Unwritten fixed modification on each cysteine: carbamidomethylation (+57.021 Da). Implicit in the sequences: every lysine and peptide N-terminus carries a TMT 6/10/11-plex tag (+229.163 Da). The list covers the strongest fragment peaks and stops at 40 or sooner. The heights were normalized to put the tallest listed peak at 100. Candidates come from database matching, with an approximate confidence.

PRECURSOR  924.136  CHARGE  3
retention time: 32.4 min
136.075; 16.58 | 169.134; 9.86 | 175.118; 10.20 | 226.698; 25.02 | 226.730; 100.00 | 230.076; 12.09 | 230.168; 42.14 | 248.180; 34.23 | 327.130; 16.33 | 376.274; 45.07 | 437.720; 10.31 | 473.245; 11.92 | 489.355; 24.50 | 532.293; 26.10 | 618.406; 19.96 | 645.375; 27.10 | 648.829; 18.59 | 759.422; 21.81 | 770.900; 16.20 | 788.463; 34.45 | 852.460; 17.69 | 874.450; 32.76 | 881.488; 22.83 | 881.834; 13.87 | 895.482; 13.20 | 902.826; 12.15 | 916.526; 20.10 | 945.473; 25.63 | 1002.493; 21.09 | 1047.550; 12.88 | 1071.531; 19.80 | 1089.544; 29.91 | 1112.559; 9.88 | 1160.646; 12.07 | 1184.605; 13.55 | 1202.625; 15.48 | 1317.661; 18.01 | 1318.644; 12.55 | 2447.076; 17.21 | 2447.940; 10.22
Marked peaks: {"230.076": "internal ND", "230.168": "whole tag", "376.274": "y1", "489.355": "y2", "532.293": "b3", "618.406": "y3", "645.375": "b4", "759.422": "b5", "788.463": "y5-CH4SO", "852.460": "y5", "874.450": "b6", "916.526": "y6-CH4SO", "945.473": "b7", "1002.493": "b8", "1071.531": "b9-H2O", "1089.544": "b9", "1160.646": "y8-CH4SO", "1184.605": "b10-H2O", "1202.625": "b10", "1317.661": "b11", "1318.644": "b11 isotope"}
Best match: SSQINDAGSIDQTLMQSM[+15.9949]ELK (confidence 90%); or SSQINDAGSIDQTLM[+15.9949]QSMELK (confidence 10%)
Localization is not certain.
Mods: oxidation on M18
Molecular formula: C109[13C]8H198N28[15N]2O42S2
Monoisotopic mass: 2769.3930 Da
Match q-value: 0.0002
Protein's organism: Arabidopsis thaliana
Measured neutral mass: 2769.386 Da
Stretches of unproven order: S1-Q3, Q12-Q16, S17-M18

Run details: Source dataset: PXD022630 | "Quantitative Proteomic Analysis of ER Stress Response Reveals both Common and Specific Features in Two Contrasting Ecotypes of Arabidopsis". Sample species: Arabidopsis thaliana. The sample: material: whole seedlings. Proteins were digested with trypsin. MS2 spectra: HCD, acquired on Q Exactive.